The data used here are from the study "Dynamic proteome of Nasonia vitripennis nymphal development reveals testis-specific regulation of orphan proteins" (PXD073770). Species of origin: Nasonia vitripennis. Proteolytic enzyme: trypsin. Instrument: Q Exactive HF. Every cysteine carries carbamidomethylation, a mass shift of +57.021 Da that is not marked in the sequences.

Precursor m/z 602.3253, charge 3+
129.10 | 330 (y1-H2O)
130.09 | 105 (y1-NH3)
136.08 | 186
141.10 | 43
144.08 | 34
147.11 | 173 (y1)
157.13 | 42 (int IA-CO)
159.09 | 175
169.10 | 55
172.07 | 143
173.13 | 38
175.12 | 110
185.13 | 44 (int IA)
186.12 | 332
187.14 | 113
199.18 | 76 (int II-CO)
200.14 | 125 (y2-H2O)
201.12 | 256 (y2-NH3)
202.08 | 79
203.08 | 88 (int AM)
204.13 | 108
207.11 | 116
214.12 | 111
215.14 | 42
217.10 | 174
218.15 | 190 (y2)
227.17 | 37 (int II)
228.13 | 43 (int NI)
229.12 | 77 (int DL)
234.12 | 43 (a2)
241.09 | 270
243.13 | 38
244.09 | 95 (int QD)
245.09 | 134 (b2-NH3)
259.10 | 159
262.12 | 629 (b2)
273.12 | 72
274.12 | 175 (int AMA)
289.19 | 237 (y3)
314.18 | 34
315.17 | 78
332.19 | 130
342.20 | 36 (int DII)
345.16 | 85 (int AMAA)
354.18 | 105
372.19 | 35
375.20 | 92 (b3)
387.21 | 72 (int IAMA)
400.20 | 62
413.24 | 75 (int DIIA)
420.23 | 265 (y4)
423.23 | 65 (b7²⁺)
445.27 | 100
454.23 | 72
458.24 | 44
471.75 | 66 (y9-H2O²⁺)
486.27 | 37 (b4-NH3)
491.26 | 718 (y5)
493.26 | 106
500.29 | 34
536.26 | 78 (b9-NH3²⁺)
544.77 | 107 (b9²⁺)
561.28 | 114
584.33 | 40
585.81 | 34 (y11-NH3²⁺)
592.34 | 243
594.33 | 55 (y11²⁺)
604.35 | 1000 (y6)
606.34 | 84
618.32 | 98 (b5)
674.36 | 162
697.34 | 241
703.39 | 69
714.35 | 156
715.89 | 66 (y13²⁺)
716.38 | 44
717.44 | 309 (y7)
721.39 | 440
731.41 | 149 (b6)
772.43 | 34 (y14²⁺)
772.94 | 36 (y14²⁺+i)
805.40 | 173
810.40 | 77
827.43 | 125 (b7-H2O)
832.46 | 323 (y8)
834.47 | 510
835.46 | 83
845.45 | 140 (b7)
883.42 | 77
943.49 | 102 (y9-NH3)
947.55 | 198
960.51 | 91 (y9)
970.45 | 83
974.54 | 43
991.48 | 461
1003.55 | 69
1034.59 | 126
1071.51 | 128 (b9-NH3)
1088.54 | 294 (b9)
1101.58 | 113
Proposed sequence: FNIKDLNQDIIAMAAK
P(correct): 0.99
PTMs: none
Theoretical neutral mass: 1803.9553 Da
Precursor error: -0.7 ppm
Explained intensity: 53%
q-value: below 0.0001
Protein: ATP-dependent 6-phosphofructokinase (100115310, A0A7M7HAR5)
Protein positions: 623-638
Residues the ladder does not order: F1-N2, K4-D5